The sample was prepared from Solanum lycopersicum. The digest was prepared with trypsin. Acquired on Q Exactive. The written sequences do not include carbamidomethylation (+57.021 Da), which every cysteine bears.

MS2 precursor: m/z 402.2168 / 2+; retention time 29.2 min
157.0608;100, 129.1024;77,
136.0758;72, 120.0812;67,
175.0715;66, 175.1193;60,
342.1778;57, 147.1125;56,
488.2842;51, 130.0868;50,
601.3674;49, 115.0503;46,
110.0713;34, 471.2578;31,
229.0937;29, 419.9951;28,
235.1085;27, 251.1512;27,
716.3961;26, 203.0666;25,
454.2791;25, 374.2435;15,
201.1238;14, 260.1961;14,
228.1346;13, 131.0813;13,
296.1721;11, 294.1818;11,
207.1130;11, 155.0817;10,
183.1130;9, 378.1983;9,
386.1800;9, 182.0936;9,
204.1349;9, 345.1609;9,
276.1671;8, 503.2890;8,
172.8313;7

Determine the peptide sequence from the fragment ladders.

At charge 2+, a precursor m/z of 402.2168 gives a neutral mass of 802.419 Da.

y series, read from the C-terminus, beginning at water plus a proton (19.018):
y1 147.1125: +128.0947 = K
y2 260.1961: +113.0836 = L/I
y3 374.2435: +114.0474 = N
y4 488.2842: +114.0407 = N
y5 601.3674: +113.0832 = L/I
y6 716.3961: +115.0287 = D
Mass difference, last y ion to MH+: 87.03 = S

The peptide matched here is SDLNNLK; its mass is calculated as 802.418 Da. These steps cannot tell L from I.

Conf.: confident, 98%
Explained peaks:
* 129.1024 = y1-H2O+
* 175.0715 = a2+
* 342.1778 = int. LNN
* 147.1125 = y1+
* 488.2842 = y4+
* 130.0868 = y1-NH3+
* 601.3674 = y5+
* 471.2578 = y4-NH3+
* 716.3961 = y6+
* 203.0666 = b2+
* 374.2435 = y3+
* 260.1961 = y2+